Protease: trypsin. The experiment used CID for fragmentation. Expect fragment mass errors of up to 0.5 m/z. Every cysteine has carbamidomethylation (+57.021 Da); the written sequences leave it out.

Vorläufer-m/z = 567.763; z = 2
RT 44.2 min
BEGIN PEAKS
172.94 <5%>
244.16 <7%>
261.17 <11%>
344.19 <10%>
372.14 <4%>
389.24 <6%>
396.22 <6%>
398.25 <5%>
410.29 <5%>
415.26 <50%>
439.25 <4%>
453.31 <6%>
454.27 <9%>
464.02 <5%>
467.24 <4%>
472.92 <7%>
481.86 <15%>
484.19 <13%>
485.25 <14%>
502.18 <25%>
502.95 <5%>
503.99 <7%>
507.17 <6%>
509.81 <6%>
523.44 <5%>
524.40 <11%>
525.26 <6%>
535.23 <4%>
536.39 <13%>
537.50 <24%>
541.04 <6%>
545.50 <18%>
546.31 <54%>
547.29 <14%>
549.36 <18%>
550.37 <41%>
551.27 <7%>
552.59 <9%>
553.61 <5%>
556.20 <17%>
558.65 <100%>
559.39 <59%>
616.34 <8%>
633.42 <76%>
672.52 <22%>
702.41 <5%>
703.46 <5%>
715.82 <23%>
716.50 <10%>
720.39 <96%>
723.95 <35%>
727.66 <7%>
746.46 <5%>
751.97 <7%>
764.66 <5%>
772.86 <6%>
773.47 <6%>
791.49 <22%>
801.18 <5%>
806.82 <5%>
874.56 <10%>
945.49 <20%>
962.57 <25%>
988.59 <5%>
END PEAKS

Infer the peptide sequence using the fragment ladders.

From precursor m/z 567.763 and charge 2+, the neutral mass comes to 1133.511 Da.

y series (read from the C-terminus; start 19.018, water plus a proton):
y2 261.17: +242.15 = a gap consistent with E + L/I, or K/Q + N
y3 389.24: +128.07 = K/Q
y4 536.39: +147.15 = F
y5 633.42: +97.03 = P
y6 720.39: +86.97 = S
y7 791.49: +71.10 = A
y9 962.57: +171.08 = a gap consistent with G + N
Step from the final y ion to the whole peptide (MH+): 171.95 = a gap consistent with A + T, or D + G

b ladder, read from the N-terminal end, beginning with a proton (1.007):
b 344.19: +343.18 = a stretch that the mass alone does not identify
b 415.26: +71.07 = A
b 502.18: +86.92 = S
b 746.46: +244.28 = a gap consistent with D + E, or F + P, or L/I + M, or M(+15.99) + P
b 874.56: +128.10 = K/Q
b 988.59: +114.03 = N
Mass difference, last b ion to MH+ minus H2O: 127.92 = K/Q

Reading, N- to C-terminus: [171.95 Da][171.08 Da]ASPF(K/Q)N(K/Q) (unresolved stretches are given as masses).

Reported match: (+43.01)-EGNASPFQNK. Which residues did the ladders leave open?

Gap 171.95 -> (+43.01)-E (172.048)
Gap 171.08 -> GN (171.064)
The whole peptide comes to 1133.510 Da, against 1133.511 measured.

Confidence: good, 90%
Peak assignments: 244.16 -> y2-NH3; 261.17 -> y2; 344.19 -> b3; 389.24 -> y3; 398.25 -> b4-NH3; 415.26 -> b4; 453.31 -> y8++; 481.86 -> y9++; 484.19 -> b5-H2O; 485.25 -> b5-NH3; 502.18 -> b5; 536.39 -> y4; 558.65 -> parent-H2O++; 616.34 -> y5-NH3; 633.42 -> y5; 702.41 -> y6-H2O; 720.39 -> y6; 746.46 -> b7; 773.47 -> y7-H2O; 791.49 -> y7; 874.56 -> b8; 945.49 -> y9-NH3; 962.57 -> y9; 988.59 -> b9